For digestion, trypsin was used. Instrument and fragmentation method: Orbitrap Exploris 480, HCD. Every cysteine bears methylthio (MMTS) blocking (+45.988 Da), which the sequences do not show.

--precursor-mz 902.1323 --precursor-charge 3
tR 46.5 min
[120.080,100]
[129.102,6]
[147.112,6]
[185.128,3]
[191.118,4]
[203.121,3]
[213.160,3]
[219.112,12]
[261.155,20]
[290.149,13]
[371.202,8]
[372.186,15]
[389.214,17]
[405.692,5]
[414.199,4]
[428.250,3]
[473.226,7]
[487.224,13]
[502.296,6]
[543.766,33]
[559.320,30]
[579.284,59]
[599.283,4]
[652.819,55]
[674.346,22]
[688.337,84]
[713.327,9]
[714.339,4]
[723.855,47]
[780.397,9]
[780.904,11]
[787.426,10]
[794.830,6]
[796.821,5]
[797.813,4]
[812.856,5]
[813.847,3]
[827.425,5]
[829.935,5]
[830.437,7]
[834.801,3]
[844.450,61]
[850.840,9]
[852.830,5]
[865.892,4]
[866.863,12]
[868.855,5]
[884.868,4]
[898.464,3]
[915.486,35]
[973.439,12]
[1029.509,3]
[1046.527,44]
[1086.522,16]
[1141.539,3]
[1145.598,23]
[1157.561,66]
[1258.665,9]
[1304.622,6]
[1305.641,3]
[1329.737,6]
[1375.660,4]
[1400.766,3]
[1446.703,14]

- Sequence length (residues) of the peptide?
  The peptide is 26 residues long.

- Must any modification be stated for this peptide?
  The answer is no.

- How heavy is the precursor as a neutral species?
  Using (m/z − 1.00728) × 3, the mass is 2703.375 Da.

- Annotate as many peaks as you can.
  y1 at 147.112, y2 at 261.155, y3 at 389.214, y4 at 502.296, y5 at 559.320, y6 at 674.346, y7 at 787.426, y8 at 844.450, y9 at 915.486, y10 at 1046.527, y11 at 1145.598, y14 at 1400.766, b6 at 599.283, b7 at 713.327, b9 at 973.439, b10 at 1086.522, b11 at 1157.561, b12 at 1304.622, b13 at 1375.660, b14 at 1446.703, y1-H2O at 129.102, y3-H2O at 371.202, y3-NH3 at 372.186, y8-NH3 at 827.425, y9-NH3 at 898.464, y10-NH3 at 1029.509, int LA at 185.128, int AF-CO at 191.118, int LV at 213.160, int AF at 219.112, int AFA at 290.149, int DGIQ at 414.199, Imm-F at 120.080

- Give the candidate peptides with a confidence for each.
  - FPDPAANPYLAFAALVMAGLDGIQNK (85%)
- PFDPAANPYLAFAALVMAGLDGIQNK (10%)
Two adjacent residues could be the other way round.

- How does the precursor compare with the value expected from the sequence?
  Theory gives m/z 902.1316; the error is then +0.7 ppm.

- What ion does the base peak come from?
  The peak at m/z 120.080 belongs to Imm-F, i.e. the immonium ion of phenylalanine.

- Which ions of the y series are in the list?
  y1, y2, y3, y4, y5, y6, y7, y8, y9, y10, y11 and y14.

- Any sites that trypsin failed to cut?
  It has none.